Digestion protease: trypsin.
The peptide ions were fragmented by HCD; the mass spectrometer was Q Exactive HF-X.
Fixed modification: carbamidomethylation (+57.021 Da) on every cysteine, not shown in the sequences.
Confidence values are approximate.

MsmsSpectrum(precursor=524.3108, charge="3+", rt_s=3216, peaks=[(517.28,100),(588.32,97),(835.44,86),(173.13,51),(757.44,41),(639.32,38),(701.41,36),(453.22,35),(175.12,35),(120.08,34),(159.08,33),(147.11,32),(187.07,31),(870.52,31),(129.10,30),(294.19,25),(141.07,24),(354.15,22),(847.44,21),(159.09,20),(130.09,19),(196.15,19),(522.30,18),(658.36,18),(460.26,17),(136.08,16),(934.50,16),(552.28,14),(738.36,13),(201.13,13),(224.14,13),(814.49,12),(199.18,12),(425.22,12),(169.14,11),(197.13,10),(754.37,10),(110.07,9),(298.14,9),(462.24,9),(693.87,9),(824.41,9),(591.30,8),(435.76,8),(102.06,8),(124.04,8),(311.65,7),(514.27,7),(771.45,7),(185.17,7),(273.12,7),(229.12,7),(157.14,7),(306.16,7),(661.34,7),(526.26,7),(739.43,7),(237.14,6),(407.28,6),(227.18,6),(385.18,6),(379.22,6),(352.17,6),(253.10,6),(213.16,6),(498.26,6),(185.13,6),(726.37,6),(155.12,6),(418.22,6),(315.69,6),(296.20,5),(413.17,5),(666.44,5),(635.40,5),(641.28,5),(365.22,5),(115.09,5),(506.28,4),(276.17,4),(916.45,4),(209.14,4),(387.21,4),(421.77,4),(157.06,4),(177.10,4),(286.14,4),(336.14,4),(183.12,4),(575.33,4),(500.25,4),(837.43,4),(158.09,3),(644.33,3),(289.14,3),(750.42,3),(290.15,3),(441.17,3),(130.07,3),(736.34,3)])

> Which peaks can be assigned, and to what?
y1 +R (175.12), y2 +D (290.15), y4 +GL (460.26), y5 +G (517.28), y6 +A (588.32), y7 +L (701.41), y8 +L (814.49), b4 (462.24), b6 +PV (658.36), b7 +V (757.44), b7²⁺ (379.22), b8 +L (870.52), b8²⁺ (435.76), y1-NH3 (158.09), y2-NH3 (273.12), y5-NH3 (500.25), b7-H2O (739.43), a2 (177.10), internal GLD (286.14), internal PVV (296.20), E immonium (102.06), F immonium (120.08)

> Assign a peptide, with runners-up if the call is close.
1. GFKEPVVLLAGGLDR, almost certain, 99%

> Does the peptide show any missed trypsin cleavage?
Cleavage was missed after K3, for a total of 1.

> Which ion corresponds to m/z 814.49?
You are looking at y8 at m/z 814.49, which corresponds to the last 8 residues (LLAGGLDR), charge 1+.